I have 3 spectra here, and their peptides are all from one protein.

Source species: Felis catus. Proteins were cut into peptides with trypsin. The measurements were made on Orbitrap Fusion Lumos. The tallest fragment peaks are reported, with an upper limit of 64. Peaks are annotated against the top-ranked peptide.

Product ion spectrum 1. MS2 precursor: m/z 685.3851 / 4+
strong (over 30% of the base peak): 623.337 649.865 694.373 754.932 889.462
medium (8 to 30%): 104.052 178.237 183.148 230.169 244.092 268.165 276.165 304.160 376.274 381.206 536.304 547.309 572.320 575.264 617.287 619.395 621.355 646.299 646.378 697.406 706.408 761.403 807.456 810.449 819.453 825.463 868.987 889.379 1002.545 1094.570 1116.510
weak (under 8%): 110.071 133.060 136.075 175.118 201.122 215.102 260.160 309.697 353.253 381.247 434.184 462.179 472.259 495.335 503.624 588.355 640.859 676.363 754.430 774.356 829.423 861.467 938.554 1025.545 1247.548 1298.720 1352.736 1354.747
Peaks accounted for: 175.118 y1; 304.160 y2; 617.287 y5; 621.355 y9²⁺; 1298.720 y10; 649.865 y10²⁺; 706.408 y11²⁺; 754.932 y12²⁺; 503.624 y12³⁺; 819.453 y13²⁺; 868.987 y14²⁺; 547.309 b3; 646.378 b4; 761.403 b5; 889.462 b6; 1002.545 b7; 640.859 y10-H2O²⁺; 697.406 y11-H2O²⁺; 810.449 y13-H2O²⁺; 825.463 b6-CH4SO; 861.467 a6; 215.102 internal VD; 244.092 internal DQ; 268.165 internal PLG; 104.052 imm. M; 230.169 intact tag
ID: [TMT6plex]-M[Oxidation]GLVDQLVEPLGPGLK[TMT6plex]PSEER (confident)

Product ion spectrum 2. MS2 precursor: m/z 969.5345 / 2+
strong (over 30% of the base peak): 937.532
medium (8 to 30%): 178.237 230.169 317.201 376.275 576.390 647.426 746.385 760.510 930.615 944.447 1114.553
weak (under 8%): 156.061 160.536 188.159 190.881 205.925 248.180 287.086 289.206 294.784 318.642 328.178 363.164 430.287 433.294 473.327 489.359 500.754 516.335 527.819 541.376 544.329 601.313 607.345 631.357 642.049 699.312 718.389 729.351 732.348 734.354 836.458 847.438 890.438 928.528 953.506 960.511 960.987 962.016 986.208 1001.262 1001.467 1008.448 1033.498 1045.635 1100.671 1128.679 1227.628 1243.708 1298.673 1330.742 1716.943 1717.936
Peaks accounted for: 376.275 y1; 489.359 y2; 576.390 y3; 647.426 y4; 760.510 y5; 930.615 y7; 1045.635 y8; 317.201 b1; 430.287 b2; 544.329 b3; 631.357 b4; 746.385 b5; 1008.448 b7; 1128.679 y9-CH4SO; 1243.708 y10-CH4SO; 1330.742 y11-CH4SO; 944.447 b7-CH4SO; 1001.467 b8-CH4SO; 1114.553 b9-CH4SO; 1298.673 b11-CH4SO; 289.206 a1; 516.335 a3; 718.389 a5; 937.532 precursor-CH4SO²⁺; 230.169 intact tag
ID: [TMT6plex]-SLNSDM[Oxidation]DGILASLK[TMT6plex] (confident)

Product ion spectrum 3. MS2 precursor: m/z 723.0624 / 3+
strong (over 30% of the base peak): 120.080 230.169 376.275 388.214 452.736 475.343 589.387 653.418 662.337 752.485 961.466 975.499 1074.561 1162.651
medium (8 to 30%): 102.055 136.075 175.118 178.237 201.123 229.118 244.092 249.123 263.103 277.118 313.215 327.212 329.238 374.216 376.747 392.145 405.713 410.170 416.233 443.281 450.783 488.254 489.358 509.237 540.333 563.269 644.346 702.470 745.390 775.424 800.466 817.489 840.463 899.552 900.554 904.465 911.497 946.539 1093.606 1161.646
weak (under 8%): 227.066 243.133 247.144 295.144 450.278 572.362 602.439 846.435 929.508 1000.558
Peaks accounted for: 376.275 y1; 475.343 y2; 589.387 y3; 702.470 y4; 817.489 y5; 946.539 y6; 1093.606 y7; 416.233 b2; 563.269 b3; 662.337 b4; 775.424 b5; 904.465 b6; 975.499 b7; 1074.561 b8; 572.362 y3-NH3; 800.466 y5-NH3; 929.508 y6-NH3; 840.463 b6-CH4SO; 911.497 b7-CH4SO; 201.123 internal DL-CO; 229.118 internal DL; 243.133 internal IE; 247.144 internal VF; 249.123 internal FE-CO; 277.118 internal FE; 392.145 internal FED; 102.055 imm. E; 120.080 imm. F; 230.169 intact tag
ID: [TMT6plex]-ADM[Oxidation]VIEAVFEDLNVK[TMT6plex] (confident)

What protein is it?
enoyl-CoA hydratase (HADHA, A0ABI7XMS2).

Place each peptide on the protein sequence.
MGLVDQLVEPLGPGLKPSEER (215-235), ADMVIEAVFEDLNVK (441-455), SLNSDMDGILASLK (647-660).

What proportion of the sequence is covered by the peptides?
Together they cover 50 out of 791 residues (6%).